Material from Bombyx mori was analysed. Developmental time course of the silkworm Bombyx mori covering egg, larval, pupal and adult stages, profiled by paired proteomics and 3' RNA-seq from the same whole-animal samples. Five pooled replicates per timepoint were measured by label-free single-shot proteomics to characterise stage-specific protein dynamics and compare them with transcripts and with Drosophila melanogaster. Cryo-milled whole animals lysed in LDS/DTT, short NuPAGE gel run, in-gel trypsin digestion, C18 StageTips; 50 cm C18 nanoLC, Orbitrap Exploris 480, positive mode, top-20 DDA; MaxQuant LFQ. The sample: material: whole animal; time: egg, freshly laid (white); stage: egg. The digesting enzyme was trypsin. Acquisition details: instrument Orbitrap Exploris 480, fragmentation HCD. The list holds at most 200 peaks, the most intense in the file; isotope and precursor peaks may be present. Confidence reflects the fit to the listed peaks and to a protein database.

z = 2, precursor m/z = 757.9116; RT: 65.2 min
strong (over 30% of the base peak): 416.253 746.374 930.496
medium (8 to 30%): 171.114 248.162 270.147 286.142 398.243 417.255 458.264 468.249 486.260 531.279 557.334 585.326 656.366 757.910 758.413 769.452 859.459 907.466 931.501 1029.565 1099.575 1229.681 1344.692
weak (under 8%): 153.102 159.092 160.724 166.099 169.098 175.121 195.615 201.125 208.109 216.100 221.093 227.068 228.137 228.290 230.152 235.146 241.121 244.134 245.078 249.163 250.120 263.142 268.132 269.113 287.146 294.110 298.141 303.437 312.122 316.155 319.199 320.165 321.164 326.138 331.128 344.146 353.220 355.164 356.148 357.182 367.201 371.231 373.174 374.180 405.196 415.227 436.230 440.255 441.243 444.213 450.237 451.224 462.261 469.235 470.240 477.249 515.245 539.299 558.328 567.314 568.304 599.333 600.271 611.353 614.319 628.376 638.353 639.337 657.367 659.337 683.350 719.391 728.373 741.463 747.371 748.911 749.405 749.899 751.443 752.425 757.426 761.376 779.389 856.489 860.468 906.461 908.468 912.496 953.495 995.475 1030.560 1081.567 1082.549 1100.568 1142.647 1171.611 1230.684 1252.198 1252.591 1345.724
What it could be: {"(+42.01)-KDSLVAISQDPATK": 0.90}
Mods: acetylation on the N-terminus | Chemical formula: C65H111N17O24 | Calculated monoisotopic mass: 1513.7988 Da | Explained intensity: 78% | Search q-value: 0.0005 | Observed mass: 1513.809 Da | Stretches of unproven order: T13-K14
Peak labels: [(169.098, "PA internal"), (171.114, "b1+"), (201.125, "SL internal"), (216.100, "SQ internal"), (230.152, "y2-H2O+"), (248.162, "y2+"), (249.163, "y2+ isotope"), (268.132, "b2-H2O+"), (269.113, "b2-NH3+"), (270.147, "PAT internal"), (286.142, "b2+"), (287.146, "b2+ isotope"), (298.141, "DSL-H2O internal"), (316.155, "DSL internal"), (319.199, "y3+"), (331.128, "SQD internal"), (355.164, "b3-H2O+"), (356.148, "b3-NH3+"), (371.231, "SLVA internal"), (373.174, "b3+"), (374.180, "b3+ isotope"), (398.243, "y4-H2O+"), (416.253, "y4+"), (417.255, "y4+ isotope"), (444.213, "ISQD internal"), (458.264, "a4+"), (468.249, "b4-H2O+"), (469.235, "b4-NH3+"), (470.240, "b4-NH3+ isotope"), (486.260, "b4+"), (531.279, "y5+"), (557.334, "a5+"), (567.314, "b5-H2O+"), (568.304, "b5-NH3+"), (585.326, "b5+"), (638.353, "b6-H2O+"), (639.337, "b6-NH3+"), (656.366, "b6+"), (657.367, "b6+ isotope"), (659.337, "y6+"), (746.374, "y7+"), (747.371, "y7+ isotope"), (748.911, "p-H2O++"), (749.405, "p-NH3++"), (751.443, "b7-H2O+"), (752.425, "b7-NH3+"), (757.910, "p++"), (758.413, "p++ isotope"), (769.452, "b7+"), (856.489, "b8+"), (859.459, "y8+"), (860.468, "y8+ isotope"), (930.496, "y9+"), (931.501, "y9+ isotope"), (1029.565, "y10+"), (1030.560, "y10+ isotope"), (1081.567, "b10-H2O+"), (1082.549, "b10-NH3+"), (1099.575, "b10+"), (1142.647, "y11+"), (1229.681, "y12+"), (1230.684, "y12+ isotope")]